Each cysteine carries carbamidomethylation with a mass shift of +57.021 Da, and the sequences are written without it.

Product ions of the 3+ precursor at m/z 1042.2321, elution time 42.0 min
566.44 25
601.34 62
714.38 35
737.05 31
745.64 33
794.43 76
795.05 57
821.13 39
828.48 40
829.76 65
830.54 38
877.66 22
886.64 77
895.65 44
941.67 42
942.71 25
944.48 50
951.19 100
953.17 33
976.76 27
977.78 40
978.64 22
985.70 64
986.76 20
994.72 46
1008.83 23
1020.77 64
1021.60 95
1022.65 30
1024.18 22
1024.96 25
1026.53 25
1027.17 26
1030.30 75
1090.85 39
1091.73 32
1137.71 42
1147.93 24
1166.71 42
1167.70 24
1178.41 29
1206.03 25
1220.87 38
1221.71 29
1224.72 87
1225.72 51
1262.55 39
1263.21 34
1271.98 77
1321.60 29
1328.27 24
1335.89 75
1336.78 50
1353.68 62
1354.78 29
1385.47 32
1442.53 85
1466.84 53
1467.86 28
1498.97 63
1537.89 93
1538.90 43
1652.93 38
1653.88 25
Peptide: KLNNLTFLYLDHN[Deamidated]ALESVPLNLPESLR
Confidence: 90%
Formula: C142H226N36O43
Monoisotopic mass: 3123.6605 Da
Mass error: +4.5 ppm
Intensity explained: 63%
Backbone bonds with an ion: 19 of 26
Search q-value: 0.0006
Source protein: Mimecan (OGN, P20774)
Organism: Homo sapiens
Precursor neutral mass: 3123.674 Da
Residues whose order the peaks leave open: T6-F7, Y9-L10, V18-P19, P23-R27
Identified fragments:
566.44 25 b5-17
601.34 62 y5
714.38 35 y6
737.05 31 b12(2+)
745.64 33 unknown
794.43 76 b13(2+)
795.05 57 unknown
821.13 39 unknown
828.48 40 y7
829.76 65 unknown
830.54 38 unknown
877.66 22 b15-18(2+)
886.64 77 b15(2+)
895.65 44 y16(2+)
941.67 42 y8
942.71 25 y8 13C
944.48 50 b8
951.19 100 b16(2+)
953.17 33 y17(2+)
976.76 27 unknown
977.78 40 unknown
978.64 22 unknown
985.70 64 unknown
986.76 20 unknown
994.72 46 b17(2+)
1008.83 23 unknown
1020.77 64 unknown
1021.60 95 unknown
1022.65 30 unknown
1024.18 22 unknown
1024.96 25 unknown
1026.53 25 unknown
1027.17 26 unknown
1030.30 75 unknown
1090.85 39 unknown
1091.73 32 unknown
1137.71 42 y10
1147.93 24 y20(2+)
1166.71 42 unknown
1167.70 24 unknown
1178.41 29 unknown
1206.03 25 b21(2+)
1220.87 38 b10 or y21(2+)
1221.71 29 unknown
1224.72 87 y11
1225.72 51 y11 13C
1262.55 39 b22(2+)
1263.21 34 unknown
1271.98 77 y22(2+)
1321.60 29 unknown
1328.27 24 y23(2+)
1335.89 75 b11
1336.78 50 b11 13C
1353.68 62 y12
1354.78 29 y12 13C
1385.47 32 y24(2+)
1442.53 85 y25(2+)
1466.84 53 y13
1467.86 28 y13 13C
1498.97 63 y26(2+)
1537.89 93 y14
1538.90 43 y14 13C
1652.93 38 y15
1653.88 25 y15 13C

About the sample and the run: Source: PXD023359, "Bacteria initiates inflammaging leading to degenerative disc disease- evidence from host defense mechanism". The analysed material came from Homo sapiens. Conditions of this sample: clinical group: herniated disc. The protease here was trypsin. Spectra from LTQ Orbitrap Velos, fragmentation method CID. The fragment scans are low resolution (about ±0.5 m/z).